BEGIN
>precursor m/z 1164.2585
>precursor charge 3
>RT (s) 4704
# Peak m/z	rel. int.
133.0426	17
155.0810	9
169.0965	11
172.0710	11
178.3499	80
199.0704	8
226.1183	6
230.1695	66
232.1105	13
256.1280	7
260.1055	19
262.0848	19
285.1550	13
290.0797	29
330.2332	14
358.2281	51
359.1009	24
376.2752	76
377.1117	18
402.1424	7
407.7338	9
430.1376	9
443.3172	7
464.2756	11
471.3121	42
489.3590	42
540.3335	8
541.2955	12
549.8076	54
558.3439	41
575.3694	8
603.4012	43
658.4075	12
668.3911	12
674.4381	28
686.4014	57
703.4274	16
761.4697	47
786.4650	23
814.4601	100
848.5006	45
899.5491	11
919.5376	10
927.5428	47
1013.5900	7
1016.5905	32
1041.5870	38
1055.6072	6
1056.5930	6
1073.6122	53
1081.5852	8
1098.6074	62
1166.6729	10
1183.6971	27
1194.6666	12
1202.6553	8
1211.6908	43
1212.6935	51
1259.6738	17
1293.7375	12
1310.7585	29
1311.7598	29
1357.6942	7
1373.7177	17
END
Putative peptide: (tmt)-QLSQQLNGLVC(cam)ESATC(cam)VNGEGPASSANLK(tmt) - 99%
Modifications: a TMT 6/10/11-plex tag on the N-terminus, carbamidomethylation on C11, carbamidomethylation on C16 and a TMT 6/10/11-plex tag on K29; Formula: C139[13C]8H246N40[15N]2O51S2; Monoisotopic mass: 3489.7598 Da; Error: -1.7 ppm; Share of listed intensity explained: 86%; Bonds covered: 22 of 28; Protein: Golgin subfamily A member 2 (GOLGA2, Q08379); Observed mass: 3489.754 Da
Assigned peaks:
ion	m/z
imm C(cam)	133.0426
GP internal	155.0810
PA internal	169.0965
NG internal	172.0710
GPA internal	226.1183
tag ion	230.1695
VC(cam)-CO internal	232.1105
PAS internal	256.1280
VC(cam) internal	260.1055
TC(cam) internal	262.0848
LNG internal	285.1550
C(cam)E internal	290.0797
a1+	330.2332
b1+	358.2281
C(cam)ES-H2O internal	359.1009
y1+	376.2752
C(cam)ES internal	377.1117
a2+	443.3172
b2+	471.3121
y2+	489.3590
b3-H2O+	540.3335
b3+	558.3439
y3+	603.4012
a4+	658.4075
b4-H2O+	668.3911
y4+	674.4381
b4+	686.4014
y5+	761.4697
a5+	786.4650
b5+	814.4601
y6+	848.5006
a6+	899.5491
y7+	919.5376
b6+	927.5428
a7+	1013.5900
y8+	1016.5905
b7+	1041.5870
y9-H2O+	1055.6072
y9-NH3+	1056.5930
y9+	1073.6122
b8-NH3+	1081.5852
b8+	1098.6074
a9+	1183.6971
b9-NH3+	1194.6666
y10+	1202.6553
b9+	1211.6908
b9+ isotope	1212.6935
y11+	1259.6738
b10-NH3+	1293.7375
b10+	1310.7585
b10+ isotope	1311.7598
y12+	1373.7177

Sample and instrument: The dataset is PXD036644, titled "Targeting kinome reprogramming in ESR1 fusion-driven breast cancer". Species in the dataset: Homo sapiens and Mus musculus. Recorded for this sample: material: patient-derived xenograft tumor; clinical group: ER-positive breast cancer; fraction: 05. The enzyme used for digestion was trypsin. These are HCD spectra acquired on LTQ Orbitrap.